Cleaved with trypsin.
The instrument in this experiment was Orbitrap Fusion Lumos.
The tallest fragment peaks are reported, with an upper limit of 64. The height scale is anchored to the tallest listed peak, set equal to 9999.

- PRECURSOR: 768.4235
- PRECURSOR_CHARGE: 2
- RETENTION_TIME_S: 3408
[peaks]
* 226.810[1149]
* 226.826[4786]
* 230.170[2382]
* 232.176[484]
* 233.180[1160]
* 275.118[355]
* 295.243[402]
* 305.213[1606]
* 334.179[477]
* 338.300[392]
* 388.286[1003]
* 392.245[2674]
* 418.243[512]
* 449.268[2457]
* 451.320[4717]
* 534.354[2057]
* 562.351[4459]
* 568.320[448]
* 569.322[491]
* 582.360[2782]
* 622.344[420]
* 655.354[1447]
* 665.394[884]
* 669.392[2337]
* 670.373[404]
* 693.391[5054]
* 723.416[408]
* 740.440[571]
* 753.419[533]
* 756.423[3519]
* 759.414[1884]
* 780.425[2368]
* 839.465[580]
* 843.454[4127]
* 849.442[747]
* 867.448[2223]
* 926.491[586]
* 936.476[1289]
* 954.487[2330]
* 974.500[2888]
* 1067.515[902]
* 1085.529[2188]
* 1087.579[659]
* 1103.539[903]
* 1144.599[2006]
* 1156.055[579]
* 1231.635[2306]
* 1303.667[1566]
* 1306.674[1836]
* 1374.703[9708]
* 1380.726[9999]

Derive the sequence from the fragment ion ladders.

The precursor's neutral mass is 1534.832 Da, given m/z 768.4235 and charge 2+.

y ladder, starting at 19.018 for water plus a proton, read from the C-terminus:
y1 451.320: +432.302 = K(+304.21)
y2 582.360: +131.040 = M
y3 669.392: +87.032 = S
y4 756.423: +87.031 = S
y5 843.454: +87.031 = S
y6 974.500: +131.046 = M
y7 1087.579: +113.079 = L/I
y8 1144.599: +57.020 = G
What remains between the final y ion and the whole peptide (MH+)? 391.24 = S with the terminal +304.21

b ions: N-terminus first, starting mass one proton (1.007):
b1 392.245: +391.238 = S with the terminal +304.21
b2 449.268: +57.023 = G
b3 562.351: +113.083 = L/I
b4 693.391: +131.040 = M
b5 780.425: +87.034 = S
b6 867.448: +87.023 = S
b7 954.487: +87.039 = S
b8 1085.529: +131.042 = M
Whole peptide (MH+, less water) minus the last b ion: 432.30 = K(+304.21)

We match the spectrum to [TMTpro]-SGLMSSSMK[TMTpro], calculated mass 1534.834 Da. These steps cannot tell L from I.

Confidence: 0.99
Assignments: whole tag at 305.213, b1 at 392.245, b2 at 449.268, y1 at 451.320, a3 at 534.354, b3 at 562.351, y2 at 582.360, a4 at 665.394, y3 at 669.392, b4 at 693.391, y4 at 756.423, precursor-H2O 2+ at 759.414, b5 at 780.425, a6 at 839.465, y5 at 843.454, b6-H2O at 849.442, b6 at 867.448, a7 at 926.491, b7-H2O at 936.476, b7 at 954.487, y6 at 974.500, b8-H2O at 1067.515, b8 at 1085.529, y7 at 1087.579, y8 at 1144.599